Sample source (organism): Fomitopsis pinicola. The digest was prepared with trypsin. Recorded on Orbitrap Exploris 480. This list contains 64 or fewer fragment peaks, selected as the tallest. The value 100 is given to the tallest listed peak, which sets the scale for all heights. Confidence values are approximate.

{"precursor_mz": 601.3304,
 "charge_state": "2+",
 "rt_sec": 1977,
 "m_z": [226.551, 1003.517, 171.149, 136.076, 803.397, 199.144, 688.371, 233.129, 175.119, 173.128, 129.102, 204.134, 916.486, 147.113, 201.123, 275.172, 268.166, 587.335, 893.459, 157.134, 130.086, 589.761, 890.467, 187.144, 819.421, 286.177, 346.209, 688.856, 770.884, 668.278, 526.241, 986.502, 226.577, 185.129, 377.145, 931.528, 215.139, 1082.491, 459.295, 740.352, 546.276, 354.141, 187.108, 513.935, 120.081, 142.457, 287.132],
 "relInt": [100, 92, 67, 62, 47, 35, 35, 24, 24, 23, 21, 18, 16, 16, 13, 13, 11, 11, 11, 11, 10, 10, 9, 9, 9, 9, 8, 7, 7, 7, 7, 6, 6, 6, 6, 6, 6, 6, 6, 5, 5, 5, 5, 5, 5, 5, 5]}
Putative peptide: VVSIDTNAVQR, confident, 99%
Modifications: none; Monoisotopic mass: 1200.6463 Da; Mass error: -0.0 ppm; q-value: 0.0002; Order not fixed by the main ion series: N7-Q10
Identified fragments: 171.149 a2, 173.128 int SI-CO, 175.119 y1, 187.108 int VS, 199.144 b2, 201.123 int SI, 268.166 b3-H2O, 286.177 b3, 587.335 y5, 688.371 y6, 803.397 y7, 916.486 y8, 986.502 y9-NH3, 1003.517 y9